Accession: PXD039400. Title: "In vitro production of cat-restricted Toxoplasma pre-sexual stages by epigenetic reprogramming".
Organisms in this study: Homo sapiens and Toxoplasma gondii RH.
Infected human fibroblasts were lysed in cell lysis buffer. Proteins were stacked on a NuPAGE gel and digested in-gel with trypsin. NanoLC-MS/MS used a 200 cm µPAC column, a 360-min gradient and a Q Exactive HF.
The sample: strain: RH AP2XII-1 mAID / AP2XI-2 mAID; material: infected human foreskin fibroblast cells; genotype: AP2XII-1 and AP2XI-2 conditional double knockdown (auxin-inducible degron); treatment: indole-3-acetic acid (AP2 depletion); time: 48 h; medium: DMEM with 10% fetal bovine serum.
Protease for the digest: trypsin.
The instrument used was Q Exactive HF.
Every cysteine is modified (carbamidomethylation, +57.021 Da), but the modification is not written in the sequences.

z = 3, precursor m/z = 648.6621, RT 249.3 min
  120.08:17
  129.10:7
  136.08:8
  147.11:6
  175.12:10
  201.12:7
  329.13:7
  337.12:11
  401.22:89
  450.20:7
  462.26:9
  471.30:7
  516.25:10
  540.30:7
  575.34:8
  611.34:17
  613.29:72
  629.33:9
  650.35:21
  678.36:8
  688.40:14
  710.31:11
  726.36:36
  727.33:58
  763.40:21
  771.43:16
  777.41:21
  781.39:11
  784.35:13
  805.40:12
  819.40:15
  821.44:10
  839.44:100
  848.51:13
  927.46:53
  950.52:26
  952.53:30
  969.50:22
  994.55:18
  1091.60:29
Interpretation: AAVDTLEGFLSLNPDPER (90%)
Precursor mass error: +0.4 ppm | Intensity explained: 37% | Backbone bonds with an ion: 6 of 17 | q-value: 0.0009 | Measured neutral mass: 1942.964 Da | Residues whose order the peaks leave open: A1-L10, S11-L12, P16-E17
Peak annotations: y3 401.22 | y5 613.29 | y6 727.33 | y8 927.46 | imm F 120.08 | y6-NH3 710.31 | y1 175.12 | y4 516.25